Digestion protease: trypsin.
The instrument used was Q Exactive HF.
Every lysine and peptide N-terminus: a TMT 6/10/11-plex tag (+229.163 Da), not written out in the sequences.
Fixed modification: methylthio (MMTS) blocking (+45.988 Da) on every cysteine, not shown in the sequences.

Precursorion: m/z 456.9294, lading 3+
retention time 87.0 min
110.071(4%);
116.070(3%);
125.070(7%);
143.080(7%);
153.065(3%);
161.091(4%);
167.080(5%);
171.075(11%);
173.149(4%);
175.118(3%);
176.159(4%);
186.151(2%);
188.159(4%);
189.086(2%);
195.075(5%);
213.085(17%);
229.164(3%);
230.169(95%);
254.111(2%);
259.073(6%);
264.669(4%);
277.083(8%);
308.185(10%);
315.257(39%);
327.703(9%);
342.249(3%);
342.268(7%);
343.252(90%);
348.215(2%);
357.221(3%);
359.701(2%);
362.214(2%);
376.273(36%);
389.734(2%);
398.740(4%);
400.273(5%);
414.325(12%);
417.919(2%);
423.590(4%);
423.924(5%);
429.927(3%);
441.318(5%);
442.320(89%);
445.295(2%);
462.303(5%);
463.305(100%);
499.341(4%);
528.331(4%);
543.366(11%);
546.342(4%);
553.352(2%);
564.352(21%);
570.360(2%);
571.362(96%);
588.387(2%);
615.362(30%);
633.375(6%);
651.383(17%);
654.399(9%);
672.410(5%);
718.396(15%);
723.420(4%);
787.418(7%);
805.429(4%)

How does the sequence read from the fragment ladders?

The 3+ precursor at m/z 456.9294 corresponds to a neutral mass of 1367.766 Da.

Series: y; read from: C-terminus; start: water plus a proton (19.018):
y1 376.273: +357.255 = K(+229.16)
y2 463.305: +87.032 = S
y3 564.352: +101.047 = T
y4 651.383: +87.031 = S
Remaining mass between the last y ion and MH+: 717.39 = an unassigned stretch

The b series goes from the N-terminus, and its starting value is a proton (1.007):
b1 343.252: +342.245 = L/I with the terminal +229.16
b2 442.320: +99.068 = V
b3 571.362: +129.042 = E
b4 718.396: +147.034 = M(+15.99)
b5 805.429: +87.033 = S
From the last b ion to the whole peptide (MH+, less water): 545.33 = an unassigned stretch

Assigned peptide IVEM[Oxidation]STSK, theoretical mass 1367.774 Da. Note that the steps do not separate L from I.

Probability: 0.99
Assignments:
* 463.305 = y2
* 571.362 = b3
* 230.169 = whole tag
* 343.252 = b1
* 442.320 = b2
* 315.257 = a1
* 376.273 = y1
* 564.352 = y3
* 651.383 = y4
* 718.396 = b4
* 414.325 = a2
* 171.075 = internal-ST-H2O
* 543.366 = a3
* 654.399 = b4-CH4SO
* 277.083 = internal-EM[Oxidation]
* 787.418 = b5-H2O
* 259.073 = internal-EM[Oxidation]-H2O
* 633.375 = y4-H2O
* 805.429 = b5
* 546.342 = y3-H2O
* 161.091 = internal-ST-CO
* 553.352 = b3-H2O
* 445.295 = y2-H2O
* 189.086 = internal-ST